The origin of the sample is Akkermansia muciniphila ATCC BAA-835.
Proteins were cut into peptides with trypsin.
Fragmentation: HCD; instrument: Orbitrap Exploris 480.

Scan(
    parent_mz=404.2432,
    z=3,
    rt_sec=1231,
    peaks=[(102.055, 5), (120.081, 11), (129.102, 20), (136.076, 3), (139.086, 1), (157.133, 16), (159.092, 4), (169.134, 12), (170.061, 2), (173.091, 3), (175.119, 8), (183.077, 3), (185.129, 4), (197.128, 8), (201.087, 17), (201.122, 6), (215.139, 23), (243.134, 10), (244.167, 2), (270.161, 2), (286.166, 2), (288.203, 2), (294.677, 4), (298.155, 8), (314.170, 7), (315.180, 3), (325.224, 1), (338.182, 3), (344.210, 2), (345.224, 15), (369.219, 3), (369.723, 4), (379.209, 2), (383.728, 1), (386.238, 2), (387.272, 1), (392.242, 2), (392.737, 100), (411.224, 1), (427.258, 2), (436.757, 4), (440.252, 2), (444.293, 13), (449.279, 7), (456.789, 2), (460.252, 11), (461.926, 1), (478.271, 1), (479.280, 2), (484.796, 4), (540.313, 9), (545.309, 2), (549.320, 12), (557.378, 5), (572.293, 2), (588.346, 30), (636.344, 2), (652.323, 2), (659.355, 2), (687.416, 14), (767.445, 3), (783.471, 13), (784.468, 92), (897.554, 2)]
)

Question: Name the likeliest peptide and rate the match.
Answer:
- LEAIPVKDGLR [secure, 99%]

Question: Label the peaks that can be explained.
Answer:
  392.737 y(7)++
  784.468 y(7)
  588.346 y(5)
  215.139 a(2)
  201.087 int EA
  157.133 int AI-CO
  345.224 y(3)
  687.416 y(6)
  169.134 int PV-CO
  549.320 y(10)++
  460.252 y(4)
  243.134 b(2)
  540.313 y(10)-H2O++
  197.128 int PV
  175.119 y(1)
  449.279 y(8)++
  314.170 b(3)
  102.055 imm(E)
  185.129 int AI
  294.677 y(5)++
  484.796 y(9)++
  183.077 int EA-H2O
  173.091 int EA-CO
  767.445 y(7)-NH3
  440.252 int PVKD
  288.203 y(2)
  344.210 y(6)++
  427.258 b(4)
  897.554 y(8)
  286.166 y(5)-NH3++
  411.224 int EAIP
  383.728 y(7)-H2O++
  325.224 int PVK

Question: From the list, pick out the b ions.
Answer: b2, b3 and b4.

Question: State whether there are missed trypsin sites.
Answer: Total missed: 1 (after K7).

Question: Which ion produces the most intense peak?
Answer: m/z 392.737 is labelled y(7)++, which refers to the last 7 residues (PVKDGLR), charge 2+.